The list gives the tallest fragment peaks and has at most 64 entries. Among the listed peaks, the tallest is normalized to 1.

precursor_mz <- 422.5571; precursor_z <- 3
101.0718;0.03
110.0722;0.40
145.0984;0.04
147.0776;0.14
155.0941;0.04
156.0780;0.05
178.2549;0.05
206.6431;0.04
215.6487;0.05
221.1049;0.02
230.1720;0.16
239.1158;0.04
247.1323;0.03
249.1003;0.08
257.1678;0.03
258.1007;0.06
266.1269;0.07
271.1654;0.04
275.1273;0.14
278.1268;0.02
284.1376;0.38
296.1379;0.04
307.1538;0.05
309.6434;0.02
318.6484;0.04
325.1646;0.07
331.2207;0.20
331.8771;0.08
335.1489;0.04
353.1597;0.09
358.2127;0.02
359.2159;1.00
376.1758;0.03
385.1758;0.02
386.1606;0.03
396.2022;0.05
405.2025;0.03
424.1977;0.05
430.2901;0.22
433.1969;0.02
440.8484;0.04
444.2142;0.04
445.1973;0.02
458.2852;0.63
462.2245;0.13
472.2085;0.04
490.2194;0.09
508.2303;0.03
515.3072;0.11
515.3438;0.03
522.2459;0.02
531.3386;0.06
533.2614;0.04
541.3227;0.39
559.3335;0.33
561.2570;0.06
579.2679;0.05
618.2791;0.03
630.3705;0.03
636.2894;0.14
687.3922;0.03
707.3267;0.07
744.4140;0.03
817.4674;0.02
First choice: [TMT6plex]-EVTAGGTHHQ (0.99)
Modifications: a TMT 6/10/11-plex tag on the N-terminus
Error: +10.4 ppm
Source protein: Succinate--CoA ligase (ADP-forming) (Dhaf_2065, B8FRW4)
Position in protein: 381-390
Protein's organism: Desulfitobacterium hafniense
Assigned peaks:
101.0718;0.03 "immonium Q"
110.0722;0.40 "immonium H"
145.0984;0.04 "n/a"
147.0776;0.14 "y1"
155.0941;0.04 "n/a"
156.0780;0.05 "n/a"
178.2549;0.05 "n/a"
206.6431;0.04 "n/a"
215.6487;0.05 "n/a"
221.1049;0.02 "internal TH-H2O"
230.1720;0.16 "tag ion"
239.1158;0.04 "internal TH"
247.1323;0.03 "internal HH-CO"
249.1003;0.08 "n/a"
257.1678;0.03 "n/a"
258.1007;0.06 "n/a"
266.1269;0.07 "y2-H2O"
271.1654;0.04 "n/a"
275.1273;0.14 "internal HH"
278.1268;0.02 "internal GTH-H2O"
284.1376;0.38 "y2"
296.1379;0.04 "internal GTH"
307.1538;0.05 "n/a"
309.6434;0.02 "y6-H2O²⁺"
318.6484;0.04 "y6²⁺"
325.1646;0.07 "n/a"
331.2207;0.20 "a1"
331.8771;0.08 "n/a"
335.1489;0.04 "n/a"
353.1597;0.09 "internal GGTH"
358.2127;0.02 "n/a"
359.2159;1.00 "b1"
376.1758;0.03 "internal THH"
385.1758;0.02 "n/a"
386.1606;0.03 "n/a"
396.2022;0.05 "n/a"
405.2025;0.03 "n/a"
424.1977;0.05 "n/a"
430.2901;0.22 "a2"
433.1969;0.02 "internal GTHH"
440.8484;0.04 "n/a"
444.2142;0.04 "n/a"
445.1973;0.02 "n/a"
458.2852;0.63 "b2"
462.2245;0.13 "n/a"
472.2085;0.04 "n/a"
490.2194;0.09 "n/a"
508.2303;0.03 "n/a"
515.3072;0.11 "n/a"
515.3438;0.03 "n/a"
522.2459;0.02 "y4"
531.3386;0.06 "a3"
533.2614;0.04 "n/a"
541.3227;0.39 "b3-H2O"
559.3335;0.33 "b3"
561.2570;0.06 "y5-H2O"
579.2679;0.05 "y5"
618.2791;0.03 "y6-H2O"
630.3705;0.03 "b4"
636.2894;0.14 "y6"
687.3922;0.03 "b5"
707.3267;0.07 "y7"
744.4140;0.03 "b6"
817.4674;0.02 "n/a"

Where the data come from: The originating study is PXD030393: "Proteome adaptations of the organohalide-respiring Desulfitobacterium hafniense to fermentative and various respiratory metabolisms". The analysed material came from Desulfitobacterium hafniense DCB-2. Enzyme used for proteolysis: trypsin. Acquired on Orbitrap Fusion Lumos with HCD.